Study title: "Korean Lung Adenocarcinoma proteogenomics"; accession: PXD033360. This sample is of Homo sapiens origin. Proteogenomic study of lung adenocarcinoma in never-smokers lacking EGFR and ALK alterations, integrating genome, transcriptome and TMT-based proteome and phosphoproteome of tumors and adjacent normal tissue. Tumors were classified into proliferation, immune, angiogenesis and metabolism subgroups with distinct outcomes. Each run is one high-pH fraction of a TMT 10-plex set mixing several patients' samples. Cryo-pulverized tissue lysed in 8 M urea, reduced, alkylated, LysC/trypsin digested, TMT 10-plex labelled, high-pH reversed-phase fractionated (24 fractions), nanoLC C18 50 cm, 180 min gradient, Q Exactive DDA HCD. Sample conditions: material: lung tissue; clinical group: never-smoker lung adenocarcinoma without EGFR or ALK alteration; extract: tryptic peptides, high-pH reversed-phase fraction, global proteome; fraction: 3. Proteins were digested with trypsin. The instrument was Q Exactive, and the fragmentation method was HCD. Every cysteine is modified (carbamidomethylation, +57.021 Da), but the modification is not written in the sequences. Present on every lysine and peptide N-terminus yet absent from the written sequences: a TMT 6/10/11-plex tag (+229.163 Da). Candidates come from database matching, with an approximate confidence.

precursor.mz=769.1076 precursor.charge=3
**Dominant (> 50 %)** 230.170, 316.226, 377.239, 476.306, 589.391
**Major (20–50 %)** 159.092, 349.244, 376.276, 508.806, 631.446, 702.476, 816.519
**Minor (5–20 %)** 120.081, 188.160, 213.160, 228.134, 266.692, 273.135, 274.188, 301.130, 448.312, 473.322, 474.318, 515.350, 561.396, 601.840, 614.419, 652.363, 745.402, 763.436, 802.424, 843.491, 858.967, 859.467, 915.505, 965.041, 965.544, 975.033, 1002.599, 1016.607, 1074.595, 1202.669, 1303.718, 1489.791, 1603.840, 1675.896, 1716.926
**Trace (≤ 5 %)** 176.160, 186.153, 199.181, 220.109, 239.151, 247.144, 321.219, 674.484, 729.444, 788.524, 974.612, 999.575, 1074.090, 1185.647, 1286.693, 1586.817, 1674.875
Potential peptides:
- FVLINWTGEGVNDVRK 0.99
Formula: C100[13C]8H171N25[15N]2O28 | Calculated monoisotopic mass: 2304.2996 Da | Precursor error: +0.6 ppm | Matched intensity: 90% | Bonds covered: 11 of 15 | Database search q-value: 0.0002
Fragment assignments:
120.081: F immonium
159.092: W immonium
213.160: internal VL
228.134: internal IN
230.170: tag ion
266.692: y2^2+
273.135: internal NW-CO
301.130: internal NW
316.226: y3^2+
349.244: a1
376.276: y1
377.239: b1
448.312: a2
476.306: b2
508.806: y7^2+
515.350: y2-NH3
561.396: a3
589.391: b3
601.840: y9^2+
614.419: y3-NH3
631.446: y3
652.363: y10^2+
674.484: a4
702.476: b4
729.444: y4-NH3
745.402: y11^2+
763.436: parent-NH3^3+
788.524: a5
802.424: y12^2+
816.519: b5
843.491: y5-NH3
858.967: y13^2+
859.467: y13^2+ isotope
915.505: y14^2+
965.041: y15^2+
965.544: y15^2+ isotope
999.575: y7-NH3
1002.599: b6
1016.607: y7
1185.647: y9-NH3
1202.669: y9
1286.693: y10-NH3
1303.718: y10
1489.791: y11
1586.817: y12-NH3
1603.840: y12
1674.875: b13
1716.926: y13